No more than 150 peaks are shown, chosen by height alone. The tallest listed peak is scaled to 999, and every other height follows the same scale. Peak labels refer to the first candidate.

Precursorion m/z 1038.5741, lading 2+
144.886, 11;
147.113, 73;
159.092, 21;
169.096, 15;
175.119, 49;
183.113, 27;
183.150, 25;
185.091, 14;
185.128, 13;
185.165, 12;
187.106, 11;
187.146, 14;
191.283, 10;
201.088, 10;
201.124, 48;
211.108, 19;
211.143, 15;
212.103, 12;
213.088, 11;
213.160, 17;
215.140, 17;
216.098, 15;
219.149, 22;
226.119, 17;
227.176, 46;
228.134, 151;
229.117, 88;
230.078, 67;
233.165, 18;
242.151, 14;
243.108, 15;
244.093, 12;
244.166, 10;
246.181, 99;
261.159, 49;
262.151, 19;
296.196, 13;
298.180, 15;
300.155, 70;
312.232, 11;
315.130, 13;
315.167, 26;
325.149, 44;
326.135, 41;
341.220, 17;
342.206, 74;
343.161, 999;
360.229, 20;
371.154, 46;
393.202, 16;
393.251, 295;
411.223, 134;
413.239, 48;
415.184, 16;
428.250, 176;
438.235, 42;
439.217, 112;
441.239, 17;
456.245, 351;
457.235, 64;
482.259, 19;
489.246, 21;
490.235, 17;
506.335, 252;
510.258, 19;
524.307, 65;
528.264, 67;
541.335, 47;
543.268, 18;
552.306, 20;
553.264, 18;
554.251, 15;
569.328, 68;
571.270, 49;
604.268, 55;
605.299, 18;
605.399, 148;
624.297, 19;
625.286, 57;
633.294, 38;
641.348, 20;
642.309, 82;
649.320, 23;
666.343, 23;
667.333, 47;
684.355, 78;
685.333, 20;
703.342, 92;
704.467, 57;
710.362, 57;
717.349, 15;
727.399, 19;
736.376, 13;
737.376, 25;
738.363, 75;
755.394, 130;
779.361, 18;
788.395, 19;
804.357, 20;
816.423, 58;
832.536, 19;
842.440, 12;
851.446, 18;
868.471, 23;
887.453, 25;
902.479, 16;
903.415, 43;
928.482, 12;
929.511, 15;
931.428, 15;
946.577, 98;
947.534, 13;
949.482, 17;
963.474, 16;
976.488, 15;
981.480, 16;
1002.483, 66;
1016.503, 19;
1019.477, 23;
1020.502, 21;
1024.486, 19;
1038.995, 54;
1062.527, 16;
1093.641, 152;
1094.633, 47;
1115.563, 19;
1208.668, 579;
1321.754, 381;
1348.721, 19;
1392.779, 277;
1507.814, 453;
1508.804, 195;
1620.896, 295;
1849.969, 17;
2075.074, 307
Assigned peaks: 147.113 [y1+], 185.128 [internal-AL], 185.165 [internal-VI-CO], 201.124 [internal-DL-CO], 211.108 [b2-NH3+], 213.160 [internal-VI], 227.176 [internal-LL], 228.134 [b2+], 229.117 [internal-DL], 230.078 [internal-ND], 233.165 [internal-IF-CO], 243.108 [internal-NQ], 246.181 [y2+], 261.159 [internal-IF], 300.155 [internal-LDA], 315.167 [a3+], 325.149 [b3-H2O+], 326.135 [b3-NH3+], 343.161 [b3+], 360.229 [internal-VIF], 393.251 [y3+], 413.239 [internal-LLDA], 415.184 [internal-DALD], 428.250 [a4+], 438.235 [b4-H2O+], 439.217 [b4-NH3+], 456.245 [b4+], 489.246 [internal-FNQV], 506.335 [y4+], 541.335 [a5+], 552.306 [b5-NH3+], 569.328 [b5+], 605.399 [y5+], 666.343 [b6-H2O+], 667.333 [b6-NH3+], 684.355 [b6+], 704.467 [y6+], 727.399 [a7+], 737.376 [b7-H2O+], 738.363 [b7-NH3+], 755.394 [b7+], 832.536 [y7+], 851.446 [b8-NH3+], 868.471 [b8+], 946.577 [y8+], 1093.641 [y9+], 1208.668 [y10+], 1321.754 [y11+], 1392.779 [y12+], 1507.814 [y13+], 1508.804 [y13+ M+1], 1620.896 [y14+]
Proposed sequence: LNDLLDALDFNQVVIFVK, 0.98
Mass error: +1.6 ppm; Cleavages seen: 16 of 17; Measured neutral mass: 2075.134 Da; Order not fixed by the main ion series: L1-N2

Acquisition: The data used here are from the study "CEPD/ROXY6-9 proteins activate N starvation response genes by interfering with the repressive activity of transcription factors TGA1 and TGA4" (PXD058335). The sample originates from Arabidopsis thaliana. Conditions of this sample: strain: Col-0; material: root; treatment: biotin 150 µM, 1 h; extract: streptavidin pull-down of biotinylated proteins. Protein digestion was performed with trypsin. Acquisition was done on Q Exactive HF. Note that fragments of known charge are reported as if singly charged.